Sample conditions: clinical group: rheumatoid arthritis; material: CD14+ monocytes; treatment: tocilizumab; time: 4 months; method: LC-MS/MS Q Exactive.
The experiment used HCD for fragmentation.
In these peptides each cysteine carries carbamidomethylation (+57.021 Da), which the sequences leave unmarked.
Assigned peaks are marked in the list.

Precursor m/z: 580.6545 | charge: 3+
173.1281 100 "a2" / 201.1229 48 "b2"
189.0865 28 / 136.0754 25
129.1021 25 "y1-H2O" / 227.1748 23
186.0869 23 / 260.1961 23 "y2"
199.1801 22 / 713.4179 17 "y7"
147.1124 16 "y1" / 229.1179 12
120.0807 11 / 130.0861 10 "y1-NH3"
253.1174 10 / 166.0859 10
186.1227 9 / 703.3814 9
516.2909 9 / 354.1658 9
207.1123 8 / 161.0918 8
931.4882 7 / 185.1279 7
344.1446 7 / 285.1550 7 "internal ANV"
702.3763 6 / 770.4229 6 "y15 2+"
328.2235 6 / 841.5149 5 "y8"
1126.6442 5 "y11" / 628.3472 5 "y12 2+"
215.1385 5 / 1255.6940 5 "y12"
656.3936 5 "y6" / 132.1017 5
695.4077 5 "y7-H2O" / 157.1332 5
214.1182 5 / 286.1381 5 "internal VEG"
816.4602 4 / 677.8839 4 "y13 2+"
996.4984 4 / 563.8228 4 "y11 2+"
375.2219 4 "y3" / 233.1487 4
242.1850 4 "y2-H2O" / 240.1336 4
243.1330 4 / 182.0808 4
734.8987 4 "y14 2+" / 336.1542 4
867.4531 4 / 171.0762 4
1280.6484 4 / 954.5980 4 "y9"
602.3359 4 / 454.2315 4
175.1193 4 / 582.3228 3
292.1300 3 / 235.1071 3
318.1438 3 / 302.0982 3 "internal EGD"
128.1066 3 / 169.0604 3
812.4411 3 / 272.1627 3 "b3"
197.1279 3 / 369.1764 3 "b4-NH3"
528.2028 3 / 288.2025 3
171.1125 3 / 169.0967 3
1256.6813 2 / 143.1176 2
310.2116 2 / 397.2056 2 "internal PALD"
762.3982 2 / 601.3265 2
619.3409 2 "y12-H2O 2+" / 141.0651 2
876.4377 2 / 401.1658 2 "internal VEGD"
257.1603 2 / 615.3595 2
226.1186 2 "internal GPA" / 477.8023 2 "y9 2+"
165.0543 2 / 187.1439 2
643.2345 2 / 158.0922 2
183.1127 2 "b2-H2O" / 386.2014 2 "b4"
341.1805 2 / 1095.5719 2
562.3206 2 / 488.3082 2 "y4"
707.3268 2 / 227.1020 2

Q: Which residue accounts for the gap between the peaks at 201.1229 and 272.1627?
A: The gap equals 71.0398 and corresponds to alanine (A), which has a residue mass of 71.0371.

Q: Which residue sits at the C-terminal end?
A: Residue: lysine (K).

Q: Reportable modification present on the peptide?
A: No modification to report.

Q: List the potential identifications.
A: SLANVEGDLKGPALDIK (very high)

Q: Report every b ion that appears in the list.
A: b2, b3 and b4.

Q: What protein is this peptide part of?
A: Neuroblast differentiation-associated protein AHNAK (AHNAK, Q09666), residues 3240 to 3256.

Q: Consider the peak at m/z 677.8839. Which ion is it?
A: At m/z 677.8839 the ion is y13 2+, which denotes the last 13 residues (VEGDLKGPALDIK), charge 2+.

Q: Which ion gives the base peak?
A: Peak m/z 173.1281 -> a2: the first 2 residues (SL), charge 1+, minus CO.